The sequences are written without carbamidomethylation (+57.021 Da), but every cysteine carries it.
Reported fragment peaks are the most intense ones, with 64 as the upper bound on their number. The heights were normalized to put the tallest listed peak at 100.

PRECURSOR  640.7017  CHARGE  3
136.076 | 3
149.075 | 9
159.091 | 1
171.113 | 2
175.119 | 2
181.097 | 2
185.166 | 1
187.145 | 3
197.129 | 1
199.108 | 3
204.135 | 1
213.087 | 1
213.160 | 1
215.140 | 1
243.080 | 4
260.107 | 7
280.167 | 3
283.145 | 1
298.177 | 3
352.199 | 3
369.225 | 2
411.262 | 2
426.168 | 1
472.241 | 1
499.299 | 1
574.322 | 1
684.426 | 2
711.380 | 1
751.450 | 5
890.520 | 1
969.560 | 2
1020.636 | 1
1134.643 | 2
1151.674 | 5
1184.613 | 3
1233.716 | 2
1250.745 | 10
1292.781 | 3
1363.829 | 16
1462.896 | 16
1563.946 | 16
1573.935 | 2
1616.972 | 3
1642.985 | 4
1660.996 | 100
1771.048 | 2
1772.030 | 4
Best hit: MQPTVIVMLRPTIAPPR, probability 99%
Modifications: none | Chemical formula: C86H150N24O21S2 | Monoisotopic mass: 1919.0849 Da | Precursor mass error: -0.8 ppm | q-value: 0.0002 | Stretches of unproven order: M1-Q2, L9-R10, P11-A14
Peak annotations: 171.113 int PT-CO; 175.119 y1; 181.097 int PT-H2O; 185.166 int VI-CO; 187.145 int TI-CO; 197.129 int TI-H2O; 199.108 int PT; 213.160 int VI; 215.140 int TI; 243.080 b2-NH3; 260.107 b2; 280.167 int PTV-H2O; 298.177 int PTV; 352.199 y3-NH3; 369.225 y3; 411.262 int PTVI; 751.450 y7; 890.520 y8-NH3; 1020.636 y9; 1134.643 y10-NH3; 1151.674 y10; 1233.716 y11-NH3; 1250.745 y11; 1363.829 y12; 1462.896 y13; 1563.946 y14; 1642.985 y15-H2O; 1660.996 y15; 1771.048 y16-H2O; 1772.030 y16-NH3

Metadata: Organism of origin: Streptomyces rimosus subsp. rimosus. Experimental condition: material: cells. The enzyme used for digestion was trypsin. MS used: Q Exactive HF. These are deconvoluted peaks, so an ion of higher charge, the precursor included, can appear at its 1+ m/z.